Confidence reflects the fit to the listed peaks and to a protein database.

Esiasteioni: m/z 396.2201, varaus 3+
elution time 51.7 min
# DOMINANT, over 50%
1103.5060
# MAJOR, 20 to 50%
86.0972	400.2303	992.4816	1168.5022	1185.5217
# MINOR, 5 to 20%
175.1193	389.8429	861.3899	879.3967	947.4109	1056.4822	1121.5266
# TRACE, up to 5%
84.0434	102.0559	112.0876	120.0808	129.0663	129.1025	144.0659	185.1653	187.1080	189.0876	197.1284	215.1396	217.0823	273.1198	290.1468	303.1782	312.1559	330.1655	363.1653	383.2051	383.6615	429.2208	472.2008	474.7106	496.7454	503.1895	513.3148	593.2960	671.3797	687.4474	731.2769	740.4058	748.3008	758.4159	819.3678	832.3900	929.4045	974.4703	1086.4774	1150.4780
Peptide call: DTIVSGTLPQR
Conf.: 99%
Formula: C50H87N15O18 | Theoretical neutral mass: 1185.6354 Da | Mass error: +2.6 ppm | Cleavages seen: 8 of 10 | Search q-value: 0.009 | Taxon: Homo sapiens | Precursor neutral mass: 1185.638 Da
Marked peaks:
  84.0434 imm(Q-NH3)
  86.0972 imm(L/I)
  112.0876 imm(R-NH3)
  175.1193 y1
  189.0876 a2
  217.0823 b2
  303.1782 y2
  312.1559 b3-H2O
  330.1655 b3
  383.2051 y3-NH3
  400.2303 y3
  513.3148 y4
  671.3797 y6
  740.4058 y7-H2O
  758.4159 y7

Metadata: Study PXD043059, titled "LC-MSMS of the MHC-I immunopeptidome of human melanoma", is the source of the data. Sample: Homo sapiens. The sample: extract: MHC class I immunoprecipitated peptides. Data were acquired on peptides that had not been treated with a protease. Mass spectrometer: orbitrap.